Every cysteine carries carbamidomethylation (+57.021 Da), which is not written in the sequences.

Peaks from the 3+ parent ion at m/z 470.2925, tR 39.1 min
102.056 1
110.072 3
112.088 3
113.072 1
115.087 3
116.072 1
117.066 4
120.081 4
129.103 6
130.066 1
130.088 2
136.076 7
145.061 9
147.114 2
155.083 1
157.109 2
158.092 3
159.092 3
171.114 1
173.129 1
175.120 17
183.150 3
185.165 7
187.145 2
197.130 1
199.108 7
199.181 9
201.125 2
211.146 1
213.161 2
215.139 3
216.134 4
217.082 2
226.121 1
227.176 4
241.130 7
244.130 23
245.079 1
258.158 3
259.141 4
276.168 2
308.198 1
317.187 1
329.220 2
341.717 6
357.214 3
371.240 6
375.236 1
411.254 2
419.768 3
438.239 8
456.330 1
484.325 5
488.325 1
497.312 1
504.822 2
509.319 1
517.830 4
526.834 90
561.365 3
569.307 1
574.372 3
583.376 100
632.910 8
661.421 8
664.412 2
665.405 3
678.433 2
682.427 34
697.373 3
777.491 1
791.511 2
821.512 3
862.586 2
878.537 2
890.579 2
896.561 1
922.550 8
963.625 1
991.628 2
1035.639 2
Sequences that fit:
* SGVILTRPPLVTR (99%)
PTMs: none
Formula: C63H113N19O17
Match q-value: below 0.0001
Species: Gibberella zeae
Measured neutral mass: 1407.856 Da
Order taken from the database: L5-T6
What each peak is: imm R-NH3 (112.09), a2 (117.07), b2 (145.06), y1-H2O (157.11), y1-NH3 (158.09), int(VT-CO) (173.13), y1 (175.12), int(PL-CO) (183.15), int(VI-CO) (185.17), int(LT-CO) (187.15), int(LT-H2O) (197.13), int(IL-CO) (199.18), int(VT) (201.13), int(PL) (211.15), int(VI) (213.16), int(LT) (215.14), a3 (216.13), b3-H2O (226.12), int(IL) (227.18), b3 (244.13), y2-H2O (258.16), y2-NH3 (259.14), y2 (276.17), int(PPL) (308.20), a4 (329.22), y6²⁺ (341.72), b4 (357.21), int(LTR) (371.24), y3 (375.24), y7-NH3²⁺ (411.25), y7²⁺ (419.77), int(ILTR) (484.33), y4 (488.33), y9²⁺ (526.83), y10-H2O²⁺ (574.37), y10²⁺ (583.38), y11²⁺ (632.91), y12²⁺ (661.42), y6-H2O (664.41), y6-NH3 (665.41), y6 (682.43), y8-NH3 (922.55), y9-NH3 (1035.64)

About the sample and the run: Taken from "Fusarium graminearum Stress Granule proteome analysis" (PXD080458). Biological source: Fusarium graminearum. The sample: extract: stress granule-enriched fraction. Protein cleavage by trypsin. The measurements were made on Q Exactive.